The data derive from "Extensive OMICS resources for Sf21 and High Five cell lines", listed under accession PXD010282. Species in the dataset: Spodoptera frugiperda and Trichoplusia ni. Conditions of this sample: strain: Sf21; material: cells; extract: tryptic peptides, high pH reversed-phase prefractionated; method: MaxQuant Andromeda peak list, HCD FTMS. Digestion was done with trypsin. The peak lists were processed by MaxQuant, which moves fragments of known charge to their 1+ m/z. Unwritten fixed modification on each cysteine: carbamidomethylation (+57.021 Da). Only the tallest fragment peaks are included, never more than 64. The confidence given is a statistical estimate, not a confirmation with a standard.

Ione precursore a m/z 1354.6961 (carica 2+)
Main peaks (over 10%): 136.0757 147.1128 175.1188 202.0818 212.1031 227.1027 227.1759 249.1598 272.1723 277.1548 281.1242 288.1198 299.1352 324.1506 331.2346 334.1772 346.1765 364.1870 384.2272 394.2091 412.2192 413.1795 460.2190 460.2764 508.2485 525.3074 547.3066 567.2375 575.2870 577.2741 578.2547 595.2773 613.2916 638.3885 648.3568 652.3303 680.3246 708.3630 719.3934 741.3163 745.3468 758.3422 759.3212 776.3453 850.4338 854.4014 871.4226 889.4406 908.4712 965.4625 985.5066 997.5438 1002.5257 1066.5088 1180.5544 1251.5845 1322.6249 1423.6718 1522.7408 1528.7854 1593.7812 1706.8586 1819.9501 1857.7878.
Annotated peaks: 147.11: y1+ +K | 331.23: y3+ +AI | 460.28: y4+ +E | 547.31: y5+ +S | 648.36: y6+ +T | 719.39: y7+ +A | 850.43: y8+ +M | 965.46: y9+ +D | 1066.51: y10+ +T | 1180.55: y11+ +N | 1251.58: y12+ +A | 1322.62: y13+ +A | 1423.67: y14+ +T | 1522.74: y15+ +V | 1593.78: y16+ +A | 1706.86: y17+ +L | 1819.95: y18+ +I | 277.15: b2+ +YI | 364.19: b3+ +S | 575.29: b5+ +NP | 889.44: b8+ +NSI | 1002.53: b9+ +I | 346.18: b3-H2O+ | 460.22: b4-H2O+ | 758.34: b7-H2O+ | 871.42: b8-H2O+ | 985.51: b9-NH3+ | 249.16: a2+ | 202.08: internal SN | 212.10: internal NP | 227.18: internal II | 281.12: internal SNP-H2O | 288.12: internal SEA | 299.14: internal SNP | 412.22: internal ISNP | 413.18: internal SNPN | 638.39: internal PNSIIL | 136.08: imm Y
Top candidate: YISNPNSIILAVTAANTDMATSEAIK, probability 99%
Modifications: none | Chemical formula: C117H194N30O41S | Bond coverage: 20 of 25 | Protein's organism: Spodoptera frugiperda | Order not shown by the fragments: Y1-I2, N4-P5, N6-I8, A24-I25